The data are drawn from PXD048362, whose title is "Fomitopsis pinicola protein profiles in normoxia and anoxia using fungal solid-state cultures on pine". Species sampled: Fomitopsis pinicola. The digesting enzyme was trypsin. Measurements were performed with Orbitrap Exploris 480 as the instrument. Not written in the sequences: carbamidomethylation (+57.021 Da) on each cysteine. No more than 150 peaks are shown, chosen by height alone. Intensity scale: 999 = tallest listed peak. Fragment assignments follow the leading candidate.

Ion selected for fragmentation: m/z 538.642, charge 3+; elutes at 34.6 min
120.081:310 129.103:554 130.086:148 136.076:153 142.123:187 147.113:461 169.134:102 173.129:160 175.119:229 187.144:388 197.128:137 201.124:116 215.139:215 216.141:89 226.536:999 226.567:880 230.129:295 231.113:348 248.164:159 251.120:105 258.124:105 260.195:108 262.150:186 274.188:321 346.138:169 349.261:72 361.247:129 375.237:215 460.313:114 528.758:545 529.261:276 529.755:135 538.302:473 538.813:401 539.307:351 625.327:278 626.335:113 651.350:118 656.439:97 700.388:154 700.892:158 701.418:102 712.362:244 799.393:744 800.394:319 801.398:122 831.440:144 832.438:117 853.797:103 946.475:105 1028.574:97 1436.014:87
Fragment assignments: 147.113 -> y1 +K, 248.164 -> y2 +T, 361.247 -> y3 +L, 460.313 -> y4 +V, 656.439 -> y6 +PV, 1028.574 -> y9 +EEN, 700.388 -> y13^2, 215.139 -> b2 +IT, 129.103 -> y1-H2O, 130.086 -> y1-NH3, 197.128 -> b2-H2O, 187.144 -> a2, 700.892 -> y13^2+i
Suggested sequence: ITVGSKEENPVVLTK 99%
Formula: C71H124N18O24
Calculated monoisotopic mass: 1612.9036 Da
Cleavages seen: 7 of 14
From protein: histidinol-phosphate transaminase (FOMPIDRAFT_1031985, S8F700)
Observed mass: 1612.904 Da
Probably mixed in: QFSSSYLSR, charge 2, m/z 537.76; its peaks: 175.119 -> y1, 262.150 -> y2, 375.237 -> y3, 538.302 -> y4, 712.362 -> y6, 799.393 -> y7